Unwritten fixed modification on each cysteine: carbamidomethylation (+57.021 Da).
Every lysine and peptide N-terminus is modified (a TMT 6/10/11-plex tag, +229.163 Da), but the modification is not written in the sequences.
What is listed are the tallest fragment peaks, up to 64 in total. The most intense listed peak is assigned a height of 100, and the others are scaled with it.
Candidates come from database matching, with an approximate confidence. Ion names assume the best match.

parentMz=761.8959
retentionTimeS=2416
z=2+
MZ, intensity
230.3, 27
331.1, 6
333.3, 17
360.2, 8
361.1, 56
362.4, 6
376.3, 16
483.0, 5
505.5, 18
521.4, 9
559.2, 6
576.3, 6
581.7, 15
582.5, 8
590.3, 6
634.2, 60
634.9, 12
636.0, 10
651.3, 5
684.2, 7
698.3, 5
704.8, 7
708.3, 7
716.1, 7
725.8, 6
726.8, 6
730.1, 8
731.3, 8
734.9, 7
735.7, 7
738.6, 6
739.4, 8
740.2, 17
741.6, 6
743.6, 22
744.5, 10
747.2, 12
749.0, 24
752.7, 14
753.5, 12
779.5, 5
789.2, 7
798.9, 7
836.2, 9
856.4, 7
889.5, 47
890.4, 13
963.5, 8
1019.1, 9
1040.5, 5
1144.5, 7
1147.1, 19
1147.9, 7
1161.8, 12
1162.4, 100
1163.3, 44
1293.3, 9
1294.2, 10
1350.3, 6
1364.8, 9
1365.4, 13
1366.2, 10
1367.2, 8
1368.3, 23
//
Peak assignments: 376.3 y1 +K; 634.2 y3 +EE; 836.2 y5 +SD; 1162.4 y8 +PTQ; 581.7 y8 2+; 361.1 b1 +M; 559.2 b3 +PT; 889.5 b6 +QSD; 731.3 y4-H2O; 1144.5 y8-H2O; 752.7 parent-H2O 2+; 890.4 b6 iso1; 1163.3 y8 iso1
Leading candidate: MPTQSDEEK
Confidence: near certain
Formula: C58[13C]8H109N13[15N]2O23S
Protein: Metastasis-associated protein MTA3 (Mta3, Q924K8)
Protein positions: 416-424
Species: Mus musculus
Observed mass: 1521.777 Da
Order not shown by the fragments: P2-T3, S5-D6

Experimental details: Organisms in this study: Homo sapiens and Mus musculus. Conditions of this sample: material: hippocampus; tmt channels: Ubqln2 knockout and wild type littermates mixed; method: TMT10-plex SPS-MS3, Orbitrap Fusion; fraction: 11. The enzyme used for digestion was trypsin. Note that fragmentation was by CID. Fragment masses are of low resolution, good to about 0.5 m/z.